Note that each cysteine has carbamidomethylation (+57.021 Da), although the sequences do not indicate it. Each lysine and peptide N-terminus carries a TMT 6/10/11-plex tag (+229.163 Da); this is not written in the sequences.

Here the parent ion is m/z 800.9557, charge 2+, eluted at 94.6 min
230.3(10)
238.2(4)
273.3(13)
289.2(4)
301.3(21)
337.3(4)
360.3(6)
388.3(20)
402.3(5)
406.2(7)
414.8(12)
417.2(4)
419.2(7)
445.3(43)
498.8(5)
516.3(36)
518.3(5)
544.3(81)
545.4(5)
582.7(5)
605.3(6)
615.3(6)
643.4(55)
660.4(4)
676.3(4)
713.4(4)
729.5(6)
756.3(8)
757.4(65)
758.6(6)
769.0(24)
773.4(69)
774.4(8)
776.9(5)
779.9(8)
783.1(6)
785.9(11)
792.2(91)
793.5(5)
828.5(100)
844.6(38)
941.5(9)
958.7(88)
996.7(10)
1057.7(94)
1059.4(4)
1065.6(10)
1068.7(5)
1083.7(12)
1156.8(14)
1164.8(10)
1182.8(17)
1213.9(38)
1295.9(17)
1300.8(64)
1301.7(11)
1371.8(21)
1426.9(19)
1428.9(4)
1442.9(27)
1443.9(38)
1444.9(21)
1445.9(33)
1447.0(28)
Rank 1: ASGVVNAPASVIMR
P(correct): 99%
Modified residues: only the fixed ones | Chemical formula: C66[13C]4H122N19[15N]O20S | Theoretical neutral mass: 1599.8970 Da | Precursor error: -0.1 ppm | Share of listed intensity explained: 75% | Source protein: Phosphatidylcholine transfer protein (PAPYR_4442, A0ABQ8UKD8) | Protein positions: 202-215 | Neutral mass: 1599.897 Da | Order not shown by the fragments: none
Peak assignments:
828.5	b7
1057.7	y10
792.2	precursor-H2O^2+
958.7	y9
544.3	b4
773.4	y7
757.4	b6
1300.8	y13
643.4	b5
445.3	b3
1213.9	y12
844.6	y8
301.3	b1
388.3	b2
1426.9	b13
1182.8	b11
1295.9	b12
1156.8	y11
273.3	a1
1083.7	b10
1301.7	y13 13C
996.7	b9
1164.8	b11-H2O
1065.6	b10-H2O
941.5	y9-NH3
774.4	y7 13C
419.2	y3
360.3	a2
605.3	y5
729.5	a6
402.3	y3-NH3
545.4	b4 13C
518.3	y4
289.2	y2-NH3
417.2	a3
676.3	y6

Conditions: The sample analysed here came from Paratrimastix pyriformis. Sample details: material: cells; tmt channels: differential centrifugation subcellular fractions (LOPIT). Proteins were digested with trypsin. Fragmentation: CID; instrument: Orbitrap Fusion. Fragment m/z values are accurate only to about 0.5.